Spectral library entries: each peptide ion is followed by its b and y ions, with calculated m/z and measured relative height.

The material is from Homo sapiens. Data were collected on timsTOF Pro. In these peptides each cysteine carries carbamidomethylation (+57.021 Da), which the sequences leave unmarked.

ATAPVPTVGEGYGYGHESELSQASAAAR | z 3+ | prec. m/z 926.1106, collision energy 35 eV
246.1561 100 y2
341.1819 62 b4
388.2303 30 y4
440.2504 61 b5
475.2623 49 y5
537.3031 31 b6
546.2994 72 y6
674.3580 28 y7
707.3395 25 y14++
737.4192 49 b8
761.3900 54 y8
817.3819 41 y16++
874.4741 53 y9
927.4243 60 y18++
991.9456 43 y19++
1008.4709 32 b20++
1020.4563 43 y20++
1069.9905 59 y21++
1120.5144 45 y22++
1169.0408 67 y23++
1218.5750 41 y24++
1219.5913 61 y12
1267.1013 46 y25++

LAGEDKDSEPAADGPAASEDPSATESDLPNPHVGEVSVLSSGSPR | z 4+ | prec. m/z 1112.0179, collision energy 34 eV
521.7380 52 b10++
590.2892 42 y6
614.3144 23 b6
650.2886 100 b13++
678.7993 46 b14++
703.3734 19 y7
729.3414 15 b7
798.3629 52 b17++
802.4418 49 y8
811.4183 44 y16++
816.3734 40 b8
841.8788 51 b18++
906.4001 55 b19++
916.4867 51 y18++
945.4160 45 b9
963.9136 52 b20++
988.5422 32 y10
1017.5162 62 y20++
1055.9561 34 b22++
1091.4746 23 b23++
1113.5059 15 b11
1132.5613 44 y22++
1168.0798 26 y23++
1174.6062 23 y12
1184.5430 26 b12
1260.1223 24 y25++
1299.5699 12 b13
1307.5492 80 b27++
1317.6357 29 y26++
1356.5914 15 b14
1461.1917 52 y29++
1524.6813 6 b16
1682.7504 14 b18

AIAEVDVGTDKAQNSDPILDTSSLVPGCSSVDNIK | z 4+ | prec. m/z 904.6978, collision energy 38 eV
256.1656 56 b3
385.2082 40 b4
461.7186 32 y8++
484.2766 57 b5
489.2667 70 y4
538.7557 100 y10++
588.2899 79 y11++
588.3351 56 y5
599.3035 37 b6
675.3672 30 y6
698.3719 53 b7
706.8544 67 b14++
750.3704 40 b15++
755.3934 34 b8
762.3992 56 y7
807.8839 65 b16++
856.4103 28 b17++
856.4411 13 b9
912.9523 18 b18++
922.4299 6 y8
969.4944 35 b19++
971.4680 26 b10
979.4513 54 y9
1027.0078 60 b20++
1076.5040 49 y10
1077.5317 46 b21++
1099.5630 14 b11
1121.0477 66 b22++
1159.5626 52 y22++
1175.5725 28 y11
1298.6587 48 b13
1412.7017 32 b14
1614.7606 23 b16

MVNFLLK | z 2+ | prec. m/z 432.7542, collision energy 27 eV
260.1969 68 y2
345.1591 47 b3
373.2809 31 y3
520.3494 66 y4
634.3923 100 y5
718.3956 42 b6
733.4607 18 y6

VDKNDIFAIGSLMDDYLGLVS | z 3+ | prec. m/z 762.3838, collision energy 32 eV
205.1183 46 y2
318.2024 33 y3
343.1976 27 b3
375.2238 17 y4
416.7136 37 b7++
452.2322 45 b8++
457.2405 46 b4
488.3079 33 y5
508.7742 81 b9++
537.2849 46 b10++
572.2675 30 b5
580.8010 32 b11++
637.3430 38 b12++
651.3712 29 y6
685.3515 79 b6
702.8632 38 b13++
760.3767 33 b14++
766.3981 9 y7
817.8901 4 b15++
832.4199 78 b7
881.4251 26 y8
899.4218 54 b16++
903.4570 90 b8
955.9639 24 b17++
984.4746 100 b18++
1012.4656 34 y9
1016.5411 67 b9
1041.0166 24 b19++
1073.5626 20 b10
1090.5508 46 b20++
1093.5380 29 y20++
1160.5946 28 b11
1212.5817 8 y11
1269.6031 22 y12
1273.6787 19 b12

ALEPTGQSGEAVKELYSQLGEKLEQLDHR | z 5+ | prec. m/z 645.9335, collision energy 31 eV
312.1779 62 y2
411.2238 40 b4
427.2048 31 y3
455.7407 45 y7++
512.2715 62 b5
519.7881 35 y8++
540.2889 42 y4
569.2930 32 b6
584.3094 33 y9++
612.8202 45 y10++
668.3475 48 y5
669.3622 21 y11++
697.3516 54 b7
733.3915 47 y12++
755.8910 20 b15++
776.9075 74 y13++
784.3835 42 b8
797.3900 100 y6
837.4227 56 b16++
841.4050 21 b9
858.4392 22 y14++
910.4741 25 y7
979.5025 55 y16++
1038.5691 29 y8
1221.6348 22 y21++
1224.6332 22 y10

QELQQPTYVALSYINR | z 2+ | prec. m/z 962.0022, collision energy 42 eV
258.1085 62 b2
289.1619 40 y2
371.1925 54 b3
402.2459 57 y3
499.2511 39 b4
565.3093 7 y4
627.3097 100 b5
652.3413 74 y5
724.3624 58 b6
765.4254 49 y6
836.4625 20 y7
935.5309 41 y8
1087.5419 45 b9
1098.5942 60 y9
1158.5790 38 b10
1199.6418 50 y10
1271.6631 27 b11
1296.6947 76 y11
1552.8118 58 y13

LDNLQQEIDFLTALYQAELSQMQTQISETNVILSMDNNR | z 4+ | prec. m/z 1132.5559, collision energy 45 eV
289.1619 15 y2
343.1612 21 b3
403.2048 23 y3
425.1978 32 y7++
456.2453 30 b4
518.2318 53 y4
584.3038 17 b5
588.2955 3 y10++
638.8193 21 y11++
649.2722 35 y5
703.3406 16 y12++
712.3624 19 b6
736.3043 100 y6
803.3987 22 y14++
841.4050 7 b7
849.3883 29 y7
867.4280 12 y15++
954.4891 20 b8
962.4724 17 y8
1061.5408 8 y9
1069.5160 14 b9
1111.5306 13 y19++
1155.0466 13 y20++
1175.5837 16 y10
1216.5845 8 b10
1276.6315 8 y11
1329.6685 12 b11
1430.7162 13 b12
1492.7061 18 y13
1501.7533 22 b13
1605.7900 9 y14
1614.8374 5 b14

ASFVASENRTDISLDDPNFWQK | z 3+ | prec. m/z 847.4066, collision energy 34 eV
306.1448 34 b3
405.2133 100 b4
410.2110 52 y6++
461.2507 75 y3
476.2504 50 b5
481.7382 69 b9++
581.7800 12 y9++
589.7755 5 b11++
608.3191 25 y4
625.2960 62 y10++
646.3175 76 b12++
681.8381 35 y11++
689.8335 36 b13++
692.3250 30 b7
722.3621 13 y5
789.8754 38 y13++
819.4148 54 y6
861.4025 54 b16++
867.9259 5 y14++
934.4418 26 y7
962.4690 27 b9
989.4687 40 y16++
1032.9847 82 y17++
1040.4845 24 b19++
1049.4686 38 y8
1068.5033 60 y18++
1118.0375 20 y19++
1133.5242 5 b20++
1162.5527 23 y9
1178.5437 6 b11
1191.5717 12 y20++
1249.5848 41 y10
1291.6277 10 b12
1378.6598 43 b13

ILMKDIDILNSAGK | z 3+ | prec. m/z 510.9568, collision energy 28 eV
204.1343 16 y2
227.1754 19 b2
275.1714 41 y3
295.1689 6 y6++
362.2034 51 y4
415.2280 22 b7++
476.2463 70 y5
486.3109 16 b4
528.3121 6 b9++
585.3336 16 b10++
587.3273 36 y11++
589.3304 100 y6
601.3378 47 b5
652.8476 31 y12++
702.4145 97 y7
709.3896 39 y13++
714.4219 49 b6
817.4414 23 y8
829.4488 46 b7
930.5255 11 y9
942.5328 31 b8
1045.5524 13 y10
1055.6169 15 b9
1173.6473 11 y11